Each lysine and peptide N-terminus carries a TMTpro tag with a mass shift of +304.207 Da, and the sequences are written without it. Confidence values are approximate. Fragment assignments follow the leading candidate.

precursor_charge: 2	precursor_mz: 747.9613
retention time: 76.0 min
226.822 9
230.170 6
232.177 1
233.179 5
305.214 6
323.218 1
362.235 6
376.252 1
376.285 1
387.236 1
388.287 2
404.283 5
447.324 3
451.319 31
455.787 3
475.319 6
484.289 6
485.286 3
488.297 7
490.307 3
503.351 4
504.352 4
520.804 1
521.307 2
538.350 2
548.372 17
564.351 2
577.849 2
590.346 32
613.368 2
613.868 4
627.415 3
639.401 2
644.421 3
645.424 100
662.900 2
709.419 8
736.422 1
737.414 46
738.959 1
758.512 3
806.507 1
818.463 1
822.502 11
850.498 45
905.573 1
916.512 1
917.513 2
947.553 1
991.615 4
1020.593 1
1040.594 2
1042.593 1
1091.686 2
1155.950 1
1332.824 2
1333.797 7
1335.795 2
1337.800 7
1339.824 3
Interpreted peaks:
305.214,intact tag
362.235,b1
447.324,a2
451.319,y1
475.319,b2
548.372,y2
590.346,b3
627.415,y3-H2O
645.424,y3
709.419,a4
737.414,b4
738.959,parent-H2O++
758.512,y4
822.502,a5
850.498,b5
905.573,y5
947.553,b6
Match: GLDFIPPK
ID confidence: 99%
PTMs: only the fixed ones
Chemical formula: C59[13C]14H117N11[15N]4O17
Monoisotopic mass: 1493.9103 Da
Error: -1.5 ppm
Share of listed intensity explained: 72%
Protein match: Citrate synthase (cit, Q6MK98)
Residues: 156-163
Organism: Bdellovibrio bacteriovorus
Measured neutral mass: 1493.908 Da

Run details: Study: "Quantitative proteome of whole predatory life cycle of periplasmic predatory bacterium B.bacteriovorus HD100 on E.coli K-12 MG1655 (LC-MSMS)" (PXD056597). The sample was prepared from Bdellovibrio bacteriovorus HD100. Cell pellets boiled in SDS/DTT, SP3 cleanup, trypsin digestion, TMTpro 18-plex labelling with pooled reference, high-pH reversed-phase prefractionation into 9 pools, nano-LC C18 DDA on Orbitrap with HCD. Conditions of this sample: strain: HD100 and K-12 MG1655; material: cell pellet; genotype: wild type; medium: Ca/HEPES buffer. Cleaved with trypsin. Instrument used: Orbitrap Fusion Lumos.